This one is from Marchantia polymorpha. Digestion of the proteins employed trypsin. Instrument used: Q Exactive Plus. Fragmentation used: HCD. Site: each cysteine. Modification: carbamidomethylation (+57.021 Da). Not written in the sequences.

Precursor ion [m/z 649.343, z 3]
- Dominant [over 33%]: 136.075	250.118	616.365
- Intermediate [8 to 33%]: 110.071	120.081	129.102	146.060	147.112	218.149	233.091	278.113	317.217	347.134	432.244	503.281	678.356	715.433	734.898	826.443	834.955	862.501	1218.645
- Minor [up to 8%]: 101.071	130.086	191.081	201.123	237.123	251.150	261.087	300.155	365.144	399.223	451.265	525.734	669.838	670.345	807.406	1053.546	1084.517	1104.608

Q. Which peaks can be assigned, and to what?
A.
| m/z | ion |
|---|---|
| 101.071 | immonium Q |
| 110.071 | immonium H |
| 120.081 | immonium F |
| 129.102 | y1-18 |
| 130.086 | y1-17 |
| 136.075 | immonium Y |
| 147.112 | y1 |
| 201.123 | y2-17 |
| 218.149 | y2 |
| 250.118 | a2 |
| 251.150 | IH internal |
| 261.087 | b2-17 |
| 278.113 | b2 |
| 300.155 | IAD internal |
| 317.217 | y3 |
| 347.134 | b3-18 |
| 365.144 | b3 |
| 399.223 | VIAD internal |
| 432.244 | y4 |
| 451.265 | SIIH internal |
| 503.281 | y5 |
| 616.365 | y6 |
| 669.838 | y12-17^2 |
| 670.345 | y12-17^2+i |
| 678.356 | y12^2 |
| 715.433 | y7 |
| 734.898 | y13^2 |
| 826.443 | y15-17^2 |
| 834.955 | y15^2 |
| 862.501 | y8 |
| 1084.517 | b9 |
| 1104.608 | y10 |
| 1218.645 | y11 |

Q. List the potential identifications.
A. NYSIIHNNQFVIADVAK
Posterior probability: 99%